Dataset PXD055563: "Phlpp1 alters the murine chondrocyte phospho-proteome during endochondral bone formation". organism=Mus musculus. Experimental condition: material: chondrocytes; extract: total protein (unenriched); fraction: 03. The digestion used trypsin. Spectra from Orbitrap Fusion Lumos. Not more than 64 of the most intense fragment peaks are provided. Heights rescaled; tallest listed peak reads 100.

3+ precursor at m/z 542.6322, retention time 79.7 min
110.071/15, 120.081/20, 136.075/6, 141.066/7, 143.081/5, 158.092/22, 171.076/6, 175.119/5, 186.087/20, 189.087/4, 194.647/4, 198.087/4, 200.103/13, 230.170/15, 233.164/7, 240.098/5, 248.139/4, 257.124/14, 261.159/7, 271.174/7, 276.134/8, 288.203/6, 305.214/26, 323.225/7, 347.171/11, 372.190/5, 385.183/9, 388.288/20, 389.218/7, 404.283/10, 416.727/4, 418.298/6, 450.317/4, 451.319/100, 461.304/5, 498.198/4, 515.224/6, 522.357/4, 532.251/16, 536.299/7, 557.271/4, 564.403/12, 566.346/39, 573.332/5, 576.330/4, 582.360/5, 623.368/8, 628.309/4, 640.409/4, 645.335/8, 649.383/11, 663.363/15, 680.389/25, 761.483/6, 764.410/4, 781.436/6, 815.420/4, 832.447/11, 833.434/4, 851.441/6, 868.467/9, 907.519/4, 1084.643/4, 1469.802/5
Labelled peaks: y1+ +K[+304.2071] at 451.319; y2+ +D at 566.346; y3+ +N at 680.389; y4+ +T at 781.436; y5+ +S at 868.467; b2+ +NA at 186.087; b3+ +A at 257.124; b4+ +Q at 385.183; b5+ +F at 532.251; b6+ +L at 645.335; y3-NH3+ at 663.363; y4-NH3+ at 764.410; y5-NH3+ at 851.441; b3-NH3+ at 240.098; b5-NH3+ at 515.224; b6-NH3+ at 628.309; a2+ at 158.092; internal-AA at 143.081; internal-ST-H2O at 171.076; internal-ST at 189.087; internal-AQ at 200.103; internal-FL-CO at 233.164; internal-QF-CO at 248.139; internal-FL at 261.159; internal-QF at 276.134; internal-AQF at 347.171; internal-QFL at 389.218; immonium F at 120.081; intact tag at 305.214
Ranked matches:
#1 NAAQFLLSTNDK[+304.2071]	0.99
Mods: a TMTpro tag on K12
Bonds covered: 10 of 11
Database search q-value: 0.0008
Order not shown by the fragments: N1-A2